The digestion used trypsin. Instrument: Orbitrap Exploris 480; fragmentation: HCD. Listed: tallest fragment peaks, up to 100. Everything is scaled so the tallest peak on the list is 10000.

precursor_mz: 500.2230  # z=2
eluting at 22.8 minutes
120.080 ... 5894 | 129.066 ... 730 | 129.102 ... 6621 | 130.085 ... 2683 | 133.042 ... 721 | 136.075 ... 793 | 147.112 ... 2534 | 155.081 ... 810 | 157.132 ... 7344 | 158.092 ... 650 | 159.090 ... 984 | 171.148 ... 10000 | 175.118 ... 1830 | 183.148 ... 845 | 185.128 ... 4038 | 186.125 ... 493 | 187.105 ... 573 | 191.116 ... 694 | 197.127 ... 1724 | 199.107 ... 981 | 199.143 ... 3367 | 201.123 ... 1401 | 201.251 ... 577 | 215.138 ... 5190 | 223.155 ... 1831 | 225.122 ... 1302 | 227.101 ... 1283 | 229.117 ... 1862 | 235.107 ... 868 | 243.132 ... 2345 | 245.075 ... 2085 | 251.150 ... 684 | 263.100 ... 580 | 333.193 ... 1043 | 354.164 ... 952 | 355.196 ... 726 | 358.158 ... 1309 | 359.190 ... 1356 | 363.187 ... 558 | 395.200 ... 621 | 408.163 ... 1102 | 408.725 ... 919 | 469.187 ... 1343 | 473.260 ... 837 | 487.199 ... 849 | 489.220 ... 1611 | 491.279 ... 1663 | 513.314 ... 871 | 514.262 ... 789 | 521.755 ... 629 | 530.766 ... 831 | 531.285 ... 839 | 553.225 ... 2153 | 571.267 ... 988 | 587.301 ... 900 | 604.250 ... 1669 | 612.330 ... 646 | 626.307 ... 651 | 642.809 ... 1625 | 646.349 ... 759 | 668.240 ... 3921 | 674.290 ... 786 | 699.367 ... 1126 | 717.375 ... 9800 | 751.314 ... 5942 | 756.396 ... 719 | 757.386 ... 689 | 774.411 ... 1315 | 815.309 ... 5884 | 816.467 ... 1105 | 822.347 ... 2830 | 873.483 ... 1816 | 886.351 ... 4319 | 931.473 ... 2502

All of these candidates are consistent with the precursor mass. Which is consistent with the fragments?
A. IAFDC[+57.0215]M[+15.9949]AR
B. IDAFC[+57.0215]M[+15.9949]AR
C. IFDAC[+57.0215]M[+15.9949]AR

A (IAFDC[+57.0215]M[+15.9949]AR).

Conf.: very high
Annotation:
175.118 → y(1) +R
553.225 → y(4) +C[+57.0215]M[+15.9949]A
668.240 → y(5) +D
815.309 → y(6) +F
408.163 → y(6)^2+
886.351 → y(7) +A
185.128 → b(2) +IA
158.092 → y(1)-NH3
489.220 → y(4)-CH4SO
604.250 → y(5)-CH4SO
751.314 → y(6)-CH4SO
822.347 → y(7)-CH4SO
157.132 → a(2)
120.080 → imm(F)
133.042 → imm(C(cam))